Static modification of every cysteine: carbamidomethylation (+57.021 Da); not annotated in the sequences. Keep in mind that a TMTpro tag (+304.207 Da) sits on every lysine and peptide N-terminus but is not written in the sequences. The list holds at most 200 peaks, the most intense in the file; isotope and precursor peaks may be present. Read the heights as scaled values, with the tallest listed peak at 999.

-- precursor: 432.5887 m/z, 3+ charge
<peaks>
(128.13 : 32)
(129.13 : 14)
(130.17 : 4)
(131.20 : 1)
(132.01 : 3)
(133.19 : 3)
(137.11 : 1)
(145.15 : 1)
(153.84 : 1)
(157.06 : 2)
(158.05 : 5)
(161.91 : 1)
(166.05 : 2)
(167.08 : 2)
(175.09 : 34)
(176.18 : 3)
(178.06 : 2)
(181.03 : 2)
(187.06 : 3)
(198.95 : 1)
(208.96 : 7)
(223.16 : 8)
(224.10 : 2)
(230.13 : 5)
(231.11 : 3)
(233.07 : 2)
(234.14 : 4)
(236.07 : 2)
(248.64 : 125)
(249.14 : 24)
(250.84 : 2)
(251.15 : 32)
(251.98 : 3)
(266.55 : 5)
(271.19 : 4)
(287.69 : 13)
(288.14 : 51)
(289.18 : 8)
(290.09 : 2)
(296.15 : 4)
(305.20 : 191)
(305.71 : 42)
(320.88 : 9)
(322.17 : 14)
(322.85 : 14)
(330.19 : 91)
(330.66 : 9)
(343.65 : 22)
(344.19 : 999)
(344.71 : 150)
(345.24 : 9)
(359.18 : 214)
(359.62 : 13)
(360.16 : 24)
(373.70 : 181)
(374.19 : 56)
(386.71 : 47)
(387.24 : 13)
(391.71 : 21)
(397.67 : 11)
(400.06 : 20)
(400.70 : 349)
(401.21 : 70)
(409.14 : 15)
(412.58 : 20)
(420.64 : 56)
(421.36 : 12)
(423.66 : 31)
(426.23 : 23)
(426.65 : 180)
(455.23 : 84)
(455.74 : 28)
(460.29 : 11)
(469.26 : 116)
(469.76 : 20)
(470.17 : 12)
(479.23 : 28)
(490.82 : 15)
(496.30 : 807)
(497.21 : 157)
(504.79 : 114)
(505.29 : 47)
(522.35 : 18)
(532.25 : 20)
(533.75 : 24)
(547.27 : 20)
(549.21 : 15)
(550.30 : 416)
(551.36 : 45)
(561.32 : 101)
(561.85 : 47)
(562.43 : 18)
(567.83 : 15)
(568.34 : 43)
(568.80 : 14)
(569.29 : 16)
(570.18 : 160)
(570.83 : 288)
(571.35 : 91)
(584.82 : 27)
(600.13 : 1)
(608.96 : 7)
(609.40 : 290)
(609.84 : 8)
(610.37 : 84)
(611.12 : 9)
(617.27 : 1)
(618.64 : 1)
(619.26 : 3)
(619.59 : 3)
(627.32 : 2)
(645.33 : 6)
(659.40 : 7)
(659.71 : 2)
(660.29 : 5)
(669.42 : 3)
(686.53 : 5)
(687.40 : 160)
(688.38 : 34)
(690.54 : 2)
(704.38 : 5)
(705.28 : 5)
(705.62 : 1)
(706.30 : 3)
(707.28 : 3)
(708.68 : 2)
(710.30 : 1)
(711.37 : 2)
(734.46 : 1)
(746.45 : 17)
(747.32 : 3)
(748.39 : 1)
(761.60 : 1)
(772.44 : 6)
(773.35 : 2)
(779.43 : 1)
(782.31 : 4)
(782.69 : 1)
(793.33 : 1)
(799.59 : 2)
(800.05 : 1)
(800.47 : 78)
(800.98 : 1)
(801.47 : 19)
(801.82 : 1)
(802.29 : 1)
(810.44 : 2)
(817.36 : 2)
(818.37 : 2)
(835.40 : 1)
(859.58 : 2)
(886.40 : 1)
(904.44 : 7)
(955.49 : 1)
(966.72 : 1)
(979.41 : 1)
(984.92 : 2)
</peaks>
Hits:
- SSAHLHALR, probability 99%
Calculated monoisotopic mass: 1294.7431 Da; Bonds covered: 6 of 8; Neutral mass: 1294.744 Da; Residues the ladder does not order: S1-A3
Labelled peaks: y1 (175.09) | y4++ (248.64) | y2 (288.14) | y5++ (305.20) | b4++ (344.19) | y3 (359.18) | y6++ (373.70) | b5-H2O++ (391.71) | b5++ (400.70) | precursor-H2O+++ (426.65) | b6++ (469.26) | y4 (496.30) | y4 M+1 (497.21) | b7++ (504.79) | b3 (550.30) | b3 M+1 (551.36) | b8++ (561.32) | y5 (609.40) | b4 (687.40) | b4 M+1 (688.38) | b5 (800.47)

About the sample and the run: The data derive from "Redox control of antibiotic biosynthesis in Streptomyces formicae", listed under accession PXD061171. The specimen is from Streptomyces formicae. Sample details: material: whole-cell biomass; medium: SFM agar; time: 5 days growth. Proteolysis was carried out with trypsin. The fragmentation method was CID, and the measurements were made on Orbitrap Eclipse. Expect fragment mass errors of up to 0.5 m/z.